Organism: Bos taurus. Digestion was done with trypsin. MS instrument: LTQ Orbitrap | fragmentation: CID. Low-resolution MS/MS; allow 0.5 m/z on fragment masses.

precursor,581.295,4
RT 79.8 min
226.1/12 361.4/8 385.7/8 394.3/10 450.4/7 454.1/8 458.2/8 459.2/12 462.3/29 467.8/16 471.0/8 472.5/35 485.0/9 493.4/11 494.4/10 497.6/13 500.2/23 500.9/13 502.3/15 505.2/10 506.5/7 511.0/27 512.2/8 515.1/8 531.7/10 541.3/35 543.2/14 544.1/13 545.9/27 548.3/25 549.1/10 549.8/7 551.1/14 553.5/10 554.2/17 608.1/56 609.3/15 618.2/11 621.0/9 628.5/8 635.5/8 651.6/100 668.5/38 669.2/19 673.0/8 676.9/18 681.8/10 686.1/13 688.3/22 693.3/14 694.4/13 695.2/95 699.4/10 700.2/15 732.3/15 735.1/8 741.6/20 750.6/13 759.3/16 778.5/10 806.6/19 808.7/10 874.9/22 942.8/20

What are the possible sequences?
DKTTLSC(+57.02)QSSGSKPAAQLTWR (near certain)

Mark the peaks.
361.4: y2+, 462.3: y3+, 506.5: y14+++, 608.1: y11++, 628.5: b6-H2O+, 651.6: y12++, 695.2: y13++, 759.3: y14++, 806.6: b7+, 874.9: b17++, 942.8: y8+

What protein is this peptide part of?
Cell adhesion molecule 3 (CADM3, A0A3Q1M7P7), residues 183 to 203.